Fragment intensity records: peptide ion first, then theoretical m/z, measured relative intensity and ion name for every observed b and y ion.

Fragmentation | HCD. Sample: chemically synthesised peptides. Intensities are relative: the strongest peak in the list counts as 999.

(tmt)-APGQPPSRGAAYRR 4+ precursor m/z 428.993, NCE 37
175.119, 719 <y1>
247.645, 20 <y3++>
301.207, 999 <b1>
345.193, 30 <y9+++>
347.193, 20 <y6++>
377.544, 170 <y10+++>
398.260, 50 <b2>
420.230, 20 <y11+++>
425.244, 90 <y7++>
439.237, 120 <y12+++>
455.282, 809 <b3>
468.760, 20 <y8++>
471.588, 110 <y13+++>
494.283, 10 <y3>
513.618, 30 <b13+++>
517.286, 280 <y9++>
539.304, 10 <b9++>
565.320, 20 <y4>
565.812, 549 <y10++>
583.340, 290 <b4>
610.341, 40 <b11++>
629.842, 30 <y11++>
658.353, 130 <y12++>
691.873, 30 <b12++>
693.379, 40 <y6>
706.879, 70 <y13++>

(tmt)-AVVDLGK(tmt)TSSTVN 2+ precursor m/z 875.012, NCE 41
133.061, 40 <y1>
232.129, 20 <y2>
301.207, 999 <b1>
400.276, 769 <b2>
499.344, 270 <b3>
571.371, 120 <b7++>
614.371, 889 <b4>
621.895, 40 <b8++>
665.411, 90 <b9++>
708.927, 90 <b10++>
727.455, 140 <b5>
759.451, 70 <b11++>
784.477, 80 <b6>
808.985, 20 <b12++>
1022.568, 30 <y8>
1135.652, 40 <y9>

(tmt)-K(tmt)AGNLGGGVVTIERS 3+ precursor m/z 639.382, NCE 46
106.050, 20 <y1>
262.151, 310 <y2>
294.218, 160 <b1++>
329.736, 110 <b2++>
358.247, 200 <b3++>
391.194, 70 <y3>
415.268, 539 <b4++>
471.810, 110 <b5++>
500.321, 180 <b6++>
504.278, 70 <y4>
528.832, 330 <b7++>
557.343, 999 <b8++>
587.428, 130 <b1>
605.325, 90 <y5>
606.877, 210 <b9++>
656.411, 40 <b10++>
658.465, 20 <b2>
704.394, 80 <y6>
715.487, 20 <b3>
803.462, 20 <y7>
829.530, 100 <b4>
860.484, 30 <y8>
917.505, 30 <y9>
942.614, 20 <b5>
974.527, 70 <y10>
1056.657, 20 <b7>
1087.611, 20 <y11>
1113.678, 40 <b8>
1258.675, 20 <y13>
1329.712, 30 <y14>

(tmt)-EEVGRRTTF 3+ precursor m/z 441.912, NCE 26
166.086, 200 <y1>
267.134, 40 <y2>
359.213, 340 <b1>
400.727, 50 <b5++>
418.741, 999 <y7++>
483.262, 120 <y8++>
488.255, 949 <b2>
524.283, 60 <y4>
587.324, 50 <b3>

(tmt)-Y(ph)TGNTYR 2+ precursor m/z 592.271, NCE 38
175.119, 999 <y1>
338.182, 200 <y2>
439.230, 120 <y3>
473.200, 200 <b1>
553.273, 70 <y4>
574.248, 170 <b2>
610.294, 110 <y5>
631.269, 140 <b3>
711.342, 130 <y6>
745.312, 370 <b4>
846.360, 170 <b5>
1009.423, 180 <b6>

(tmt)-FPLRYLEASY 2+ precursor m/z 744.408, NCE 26
182.081, 80 <y1>
269.113, 150 <y2>
340.150, 30 <y3>
377.239, 629 <b1>
453.774, 40 <b5++>
469.193, 20 <y4>
574.837, 549 <b7++>
587.375, 30 <b3>
610.355, 310 <b8++>
653.871, 629 <b9++>
1014.525, 30 <y8>
1019.624, 30 <b6>
1111.578, 999 <y9>
1148.667, 100 <b7>
1219.704, 90 <b8>

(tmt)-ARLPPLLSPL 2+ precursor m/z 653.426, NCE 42
132.102, 10 <y1>
229.155, 999 <y2>
301.207, 30 <b1>
316.187, 100 <y3>
382.753, 260 <b5++>
439.295, 300 <b6++>
457.308, 190 <b2>
495.837, 140 <b7++>
539.353, 80 <b8++>
570.393, 70 <b3>
736.460, 20 <y7>
764.498, 20 <b5>
877.582, 130 <b6>
990.666, 40 <b7>
1077.698, 40 <b8>

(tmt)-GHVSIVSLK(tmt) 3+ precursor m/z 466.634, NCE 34
212.629, 80 <b2++>
245.184, 20 <y2++>
262.163, 160 <b3++>
287.192, 40 <b1>
288.700, 20 <y3++>
305.679, 859 <b4++>
362.221, 160 <b5++>
376.276, 559 <y1>
411.755, 30 <b6++>
424.251, 480 <b2>
455.271, 30 <b7++>
489.360, 320 <y2>
523.319, 140 <b3>
576.392, 999 <y3>
610.351, 390 <b4>
675.460, 450 <y4>
723.435, 130 <b5>
788.544, 60 <y5>
875.576, 50 <y6>

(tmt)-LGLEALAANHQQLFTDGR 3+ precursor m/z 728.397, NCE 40
175.119, 220 <y1>
232.140, 549 <y2>
343.254, 999 <b1>
347.167, 30 <y3>
400.276, 130 <b2>
448.215, 60 <y4>
513.360, 130 <b3>
595.283, 100 <y5>
610.353, 80 <b10++>
642.402, 400 <b4>
674.383, 90 <b11++>
708.367, 110 <y6>
713.440, 589 <b5>
738.412, 30 <b12++>
826.524, 250 <b6>
836.426, 130 <y7>
897.561, 250 <b7>
964.485, 140 <y8>
968.598, 130 <b8>
1082.641, 160 <b9>
1101.544, 60 <y9>
1215.587, 30 <y10>
1286.624, 40 <y11>
1357.661, 30 <y12>